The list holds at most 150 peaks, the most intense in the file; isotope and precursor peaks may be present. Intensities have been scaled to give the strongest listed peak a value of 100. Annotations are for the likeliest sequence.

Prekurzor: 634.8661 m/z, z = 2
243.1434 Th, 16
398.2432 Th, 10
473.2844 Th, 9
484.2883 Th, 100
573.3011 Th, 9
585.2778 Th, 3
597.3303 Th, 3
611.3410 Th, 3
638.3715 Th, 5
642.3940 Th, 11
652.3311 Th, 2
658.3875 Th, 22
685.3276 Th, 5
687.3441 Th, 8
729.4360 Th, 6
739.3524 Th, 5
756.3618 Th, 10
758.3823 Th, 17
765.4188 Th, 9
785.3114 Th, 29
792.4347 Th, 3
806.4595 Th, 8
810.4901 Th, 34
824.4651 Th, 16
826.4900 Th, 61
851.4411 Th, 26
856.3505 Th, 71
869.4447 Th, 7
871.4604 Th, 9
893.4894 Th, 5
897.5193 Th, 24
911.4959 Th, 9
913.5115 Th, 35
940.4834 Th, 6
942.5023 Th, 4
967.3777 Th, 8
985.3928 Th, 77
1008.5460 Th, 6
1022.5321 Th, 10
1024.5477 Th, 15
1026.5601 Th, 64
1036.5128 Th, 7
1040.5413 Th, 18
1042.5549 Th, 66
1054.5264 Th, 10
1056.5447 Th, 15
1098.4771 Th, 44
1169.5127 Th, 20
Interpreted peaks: y6 = 658.3875 | y7 +A = 729.4360 | y8 +P = 826.4900 | y9 +S = 913.5115 | y10 +E = 1042.5549 | b6 = 611.3410 | y10-H2O = 1024.5477
Possible peptides:
* LIESPAP[Oxidation]GIISR, probability 0.30
Observed mass: 1267.718 Da

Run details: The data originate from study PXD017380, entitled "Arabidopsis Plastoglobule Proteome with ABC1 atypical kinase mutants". The sample comes from Arabidopsis thaliana. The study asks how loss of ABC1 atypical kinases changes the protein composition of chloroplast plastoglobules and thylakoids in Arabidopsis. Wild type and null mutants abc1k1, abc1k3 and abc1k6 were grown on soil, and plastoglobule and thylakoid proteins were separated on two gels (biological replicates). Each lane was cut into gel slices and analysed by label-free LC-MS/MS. The sample: strain: Col-0; time: 2.5 weeks growth; medium: soil, 16 hour photoperiod. The protease here was trypsin. Acquisition was done on Q Exactive.